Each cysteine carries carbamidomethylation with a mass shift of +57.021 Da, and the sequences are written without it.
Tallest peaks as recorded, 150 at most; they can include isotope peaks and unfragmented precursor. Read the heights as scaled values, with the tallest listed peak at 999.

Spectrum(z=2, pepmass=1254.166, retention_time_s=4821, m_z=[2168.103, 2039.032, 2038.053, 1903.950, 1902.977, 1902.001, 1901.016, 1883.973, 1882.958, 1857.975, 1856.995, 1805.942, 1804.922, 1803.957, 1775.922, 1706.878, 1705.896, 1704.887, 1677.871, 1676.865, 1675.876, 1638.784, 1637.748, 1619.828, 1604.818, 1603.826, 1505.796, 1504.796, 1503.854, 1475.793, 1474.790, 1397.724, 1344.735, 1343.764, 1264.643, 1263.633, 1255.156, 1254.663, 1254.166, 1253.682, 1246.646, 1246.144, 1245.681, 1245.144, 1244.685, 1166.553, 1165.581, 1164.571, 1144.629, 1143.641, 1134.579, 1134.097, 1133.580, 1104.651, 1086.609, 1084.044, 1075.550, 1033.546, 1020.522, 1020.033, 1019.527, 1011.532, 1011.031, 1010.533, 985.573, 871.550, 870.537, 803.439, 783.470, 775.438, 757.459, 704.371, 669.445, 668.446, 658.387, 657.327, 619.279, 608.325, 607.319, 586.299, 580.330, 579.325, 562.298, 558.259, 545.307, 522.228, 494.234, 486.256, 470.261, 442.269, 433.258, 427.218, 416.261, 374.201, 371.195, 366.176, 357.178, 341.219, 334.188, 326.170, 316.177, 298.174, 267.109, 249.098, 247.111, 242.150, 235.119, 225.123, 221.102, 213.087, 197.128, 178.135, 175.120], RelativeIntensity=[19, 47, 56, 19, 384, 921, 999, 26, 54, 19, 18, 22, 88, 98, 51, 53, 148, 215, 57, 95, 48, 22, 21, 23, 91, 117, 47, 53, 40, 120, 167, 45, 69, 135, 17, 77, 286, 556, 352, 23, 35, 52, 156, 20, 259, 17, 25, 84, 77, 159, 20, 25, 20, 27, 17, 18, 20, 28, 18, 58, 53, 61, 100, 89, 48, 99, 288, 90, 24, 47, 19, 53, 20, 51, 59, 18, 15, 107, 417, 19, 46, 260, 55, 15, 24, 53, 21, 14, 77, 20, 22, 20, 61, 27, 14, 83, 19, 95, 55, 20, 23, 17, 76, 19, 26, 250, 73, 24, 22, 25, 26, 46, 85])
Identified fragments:
mz,ion
175.120,y1
416.261,y3
545.307,y4
658.387,y5
757.459,y6
870.537,y7
985.573,y8
1086.609,y9
1143.641,y10
1244.685,y11
1343.764,y12
1474.790,y13
1603.826,y14
1704.887,y15
1803.957,y16
1901.016,y17
2038.053,y18
1019.527,y18(2+)
1084.044,y19(2+)
1133.580,y20(2+)
242.150,b2
341.219,b3
470.261,b4
607.319,b5
704.371,b6
803.439,b7
1033.546,b9
1164.571,b10
1263.633,b11
1882.958,y17-H2O
1010.533,y18-H2O(2+)
1075.550,y19-NH3(2+)
225.123,b2-NH3
442.269,a4
579.325,a5
1245.144,precursor-H2O(2+)
1254.166,precursor(2+)
197.128,internal PV
235.119,internal HP
249.098,internal EH-H2O
267.109,internal EH
298.174,internal PVT
334.188,internal HPV
357.178,internal QVE
366.176,internal VEH
371.195,internal LEQ
427.218,internal PVTE
494.234,internal QVEH
558.259,internal PVTEM
657.327,internal PVTEMV
580.330,a5 isotope
608.325,b5 isotope
1011.031,y18-H2O(2+) isotope
1011.532,y18-H2O(2+) 2nd isotope
1020.033,y18(2+) isotope
1165.581,b10 isotope
1245.681,y11 isotope
1254.663,precursor(2+) isotope
1255.156,precursor(2+) 2nd isotope
1264.643,b11 isotope
1475.793,y13 isotope
1604.818,y14 isotope
1705.896,y15 isotope
1883.973,y17-H2O isotope
Proposed peptide: LQVEHPVTEMVTGTDLVLEQIR
Est. probability: 99%
Modified residues: none
Formula: C109H183N29O36S
Intensity explained: 70%
Source protein: Biotin carboxylase (SAMN04488557_2432, A0A1I7NJH5)
Protein positions: 292-313
Measured neutral mass: 2506.317 Da
Likely co-fragmented peptide: VM(+15.99)VGESLVGDGNEVAHIDLIIGPR, 2+, precursor 1253.65. Ions: b2 247.111, b6 619.279, y6 668.446, y7 783.470, y10 1104.651, y16 1675.876

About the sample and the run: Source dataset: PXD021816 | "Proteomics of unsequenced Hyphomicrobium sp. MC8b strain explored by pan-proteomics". Organism: Hyphomicrobium sp. MC8b. Recorded for this sample: strain: MC8b; material: cells; medium: mineral minimal medium; time: exponential phase; genome: PRJEB40967. Proteins were proteolysed with trypsin. Run on Q Exactive HF.